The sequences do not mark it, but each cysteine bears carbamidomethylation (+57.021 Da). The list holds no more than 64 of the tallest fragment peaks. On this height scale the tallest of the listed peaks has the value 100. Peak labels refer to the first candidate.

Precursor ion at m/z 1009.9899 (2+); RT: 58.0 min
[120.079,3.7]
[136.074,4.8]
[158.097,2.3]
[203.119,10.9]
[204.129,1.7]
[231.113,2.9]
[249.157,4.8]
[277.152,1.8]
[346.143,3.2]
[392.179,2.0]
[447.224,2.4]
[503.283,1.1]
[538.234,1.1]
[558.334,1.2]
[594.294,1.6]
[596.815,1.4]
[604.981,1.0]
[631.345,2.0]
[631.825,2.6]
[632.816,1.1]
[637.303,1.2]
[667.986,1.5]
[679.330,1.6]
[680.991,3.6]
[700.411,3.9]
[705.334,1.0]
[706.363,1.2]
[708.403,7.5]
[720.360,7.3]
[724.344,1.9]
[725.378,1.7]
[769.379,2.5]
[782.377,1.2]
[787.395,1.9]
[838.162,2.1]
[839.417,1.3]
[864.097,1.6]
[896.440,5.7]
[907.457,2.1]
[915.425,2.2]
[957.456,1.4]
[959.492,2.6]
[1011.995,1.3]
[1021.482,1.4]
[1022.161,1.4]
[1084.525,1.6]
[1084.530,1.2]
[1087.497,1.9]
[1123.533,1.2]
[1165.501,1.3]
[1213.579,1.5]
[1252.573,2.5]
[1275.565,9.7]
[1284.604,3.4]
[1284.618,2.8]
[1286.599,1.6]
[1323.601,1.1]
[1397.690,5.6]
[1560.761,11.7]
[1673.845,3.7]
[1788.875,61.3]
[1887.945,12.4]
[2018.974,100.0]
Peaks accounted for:
mz,ion
503.283,y4
1084.525,y9
1213.579,y10 +E
1284.604,y11 +A
1397.690,y12 +L
1560.761,y13 +Y
1673.845,y14 +L
1788.875,y15 +D
1887.945,y16 +V
231.113,b2 +MV
346.143,b3 +D
203.119,a2
2018.974,parent
136.074,imm Y
Candidate: MVDLYLAEHDETVENLK
Confidence in the match: 99%
Other contenders: none in contention
Mass error: -0.7 ppm
Share of listed intensity explained: 66%
Bond coverage: 9 of 16
Neutral mass: 2017.965 Da
Cleavage: one end was not made by the enzyme

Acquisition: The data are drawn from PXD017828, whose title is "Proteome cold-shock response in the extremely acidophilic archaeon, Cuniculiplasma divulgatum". Sampled organism(s): Cuniculiplasma divulgatum. Sample details: strain: S5 (JCM 30642T); material: cells; medium: modified DSMZ medium 88. Proteins were cut into peptides with trypsin.